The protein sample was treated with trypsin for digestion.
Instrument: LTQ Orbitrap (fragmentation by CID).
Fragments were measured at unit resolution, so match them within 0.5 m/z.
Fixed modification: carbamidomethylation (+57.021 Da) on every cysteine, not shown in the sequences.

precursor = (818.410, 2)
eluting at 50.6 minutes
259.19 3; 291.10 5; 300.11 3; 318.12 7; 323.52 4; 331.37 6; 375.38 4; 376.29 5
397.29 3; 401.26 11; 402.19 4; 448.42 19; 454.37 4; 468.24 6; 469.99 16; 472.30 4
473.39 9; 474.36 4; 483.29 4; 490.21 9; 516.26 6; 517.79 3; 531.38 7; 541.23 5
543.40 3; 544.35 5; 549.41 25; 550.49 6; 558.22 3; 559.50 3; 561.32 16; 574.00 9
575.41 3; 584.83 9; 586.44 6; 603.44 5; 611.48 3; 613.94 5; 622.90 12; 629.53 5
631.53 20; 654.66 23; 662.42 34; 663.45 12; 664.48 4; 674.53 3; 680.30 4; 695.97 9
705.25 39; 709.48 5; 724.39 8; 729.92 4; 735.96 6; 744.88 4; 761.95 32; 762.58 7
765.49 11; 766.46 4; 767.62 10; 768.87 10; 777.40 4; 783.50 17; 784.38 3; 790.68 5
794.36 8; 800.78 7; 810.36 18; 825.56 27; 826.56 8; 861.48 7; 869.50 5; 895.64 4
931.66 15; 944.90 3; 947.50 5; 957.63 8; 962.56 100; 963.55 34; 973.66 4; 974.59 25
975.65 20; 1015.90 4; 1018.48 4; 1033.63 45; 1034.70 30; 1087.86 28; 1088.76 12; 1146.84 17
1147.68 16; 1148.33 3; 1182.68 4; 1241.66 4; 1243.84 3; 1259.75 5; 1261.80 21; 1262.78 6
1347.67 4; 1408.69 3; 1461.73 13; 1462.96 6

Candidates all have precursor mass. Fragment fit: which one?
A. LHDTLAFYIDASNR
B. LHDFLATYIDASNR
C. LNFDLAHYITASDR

Candidate C. Matches (b and y ions) = 6 for A, 6 for B and 22 for C.

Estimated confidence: 99%
Labelled peaks: 962.56 is y8, 1033.63 is y9, 705.25 is y12++, 662.42 is y6, 963.55 is y8 13C, 761.95 is y13++, 1034.70 is y9 13C, 825.56 is y7, 549.41 is y5, 974.59 is b8, 1261.80 is y11, 631.53 is y11++, 975.65 is b8 13C, 448.42 is y4, 1146.84 is y10, 1461.73 is b13, 663.45 is y6 13C, 473.39 is b4-NH3, 574.00 is y10++, 695.97 is y12-H2O++, 957.63 is b8-NH3, 826.56 is y7 13C, 531.38 is y5-H2O, 550.49 is y5 13C, 1262.78 is y11 13C, 586.44 is b5-NH3, 1259.75 is b11, 603.44 is b5, 472.30 is b4-H2O, 375.38 is b3, 674.53 is b6, 575.41 is a5, 1243.84 is y11-H2O